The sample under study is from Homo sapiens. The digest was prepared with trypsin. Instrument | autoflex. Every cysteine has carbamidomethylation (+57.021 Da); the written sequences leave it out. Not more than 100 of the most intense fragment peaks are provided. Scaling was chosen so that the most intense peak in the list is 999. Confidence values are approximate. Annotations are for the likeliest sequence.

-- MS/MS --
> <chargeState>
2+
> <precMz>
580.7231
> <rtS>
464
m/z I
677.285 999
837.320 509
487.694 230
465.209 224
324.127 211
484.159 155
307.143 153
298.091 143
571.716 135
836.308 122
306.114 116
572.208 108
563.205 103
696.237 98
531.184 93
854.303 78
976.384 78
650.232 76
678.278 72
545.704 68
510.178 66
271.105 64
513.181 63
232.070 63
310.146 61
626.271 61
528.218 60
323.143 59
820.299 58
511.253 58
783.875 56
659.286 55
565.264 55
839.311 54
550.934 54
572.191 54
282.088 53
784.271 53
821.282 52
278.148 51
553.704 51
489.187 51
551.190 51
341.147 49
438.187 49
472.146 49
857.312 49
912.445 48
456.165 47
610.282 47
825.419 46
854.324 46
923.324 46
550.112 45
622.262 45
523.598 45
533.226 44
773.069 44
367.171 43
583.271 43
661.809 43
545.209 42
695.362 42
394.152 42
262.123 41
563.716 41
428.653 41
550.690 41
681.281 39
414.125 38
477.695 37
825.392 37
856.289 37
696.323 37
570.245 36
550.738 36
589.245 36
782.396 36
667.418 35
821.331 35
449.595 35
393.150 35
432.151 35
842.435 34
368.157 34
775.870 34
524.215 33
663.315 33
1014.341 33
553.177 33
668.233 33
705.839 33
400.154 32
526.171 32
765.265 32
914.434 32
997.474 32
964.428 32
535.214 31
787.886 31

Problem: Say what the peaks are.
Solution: 307.143 [y2]; 465.209 [y4]; 677.285 [y6]; 837.320 [y7]; 487.694 [y8(2+)]; 545.209 [y9(2+)]; 324.127 [b3]; 484.159 [b4]; 696.237 [b6]; 854.303 [b8]; 1014.341 [b9]; 659.286 [y6-18]; 820.299 [y7-17]; 306.114 [b3-18]; 563.205 [b5-18]; 765.265 [b7-18]; 836.308 [b8-18]; 456.165 [a4]; 571.716 [precursor-18(2+)]; 572.208 [precursor-17(2+)]; 510.178 [int(DHCP)]; 531.184 [int(PDSAC)]

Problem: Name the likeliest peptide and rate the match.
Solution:
  ADHCPDSACK (prob. 99%)

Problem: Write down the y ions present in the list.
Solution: y2, y4, y6, y7, y8 and y9.